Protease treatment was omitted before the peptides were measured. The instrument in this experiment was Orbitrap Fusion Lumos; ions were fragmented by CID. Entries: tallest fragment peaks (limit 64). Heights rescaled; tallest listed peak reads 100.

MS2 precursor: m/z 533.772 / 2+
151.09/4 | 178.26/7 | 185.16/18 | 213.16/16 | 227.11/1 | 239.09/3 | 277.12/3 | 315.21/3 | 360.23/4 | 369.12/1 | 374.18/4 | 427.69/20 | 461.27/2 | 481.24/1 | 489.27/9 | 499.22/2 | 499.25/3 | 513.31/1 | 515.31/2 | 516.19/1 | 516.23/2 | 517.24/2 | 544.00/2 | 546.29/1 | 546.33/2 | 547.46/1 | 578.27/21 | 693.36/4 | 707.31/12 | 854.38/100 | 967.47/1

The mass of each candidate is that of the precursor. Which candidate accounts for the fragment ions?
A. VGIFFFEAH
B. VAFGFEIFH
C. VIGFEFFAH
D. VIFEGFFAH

Option D. Looking at matched b and y ions, we get 2 for A, 1 for B, 8 for C and 12 for D.

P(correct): 99%
Ion assignments:
  227.11 y2
  374.18 y3
  578.27 y5
  707.31 y6
  854.38 y7
  427.69 y7++
  967.47 y8
  213.16 b2
  360.23 b3
  489.27 b4
  546.29 b5
  693.36 b6
  185.16 a2
  461.27 a4
  277.12 internal FE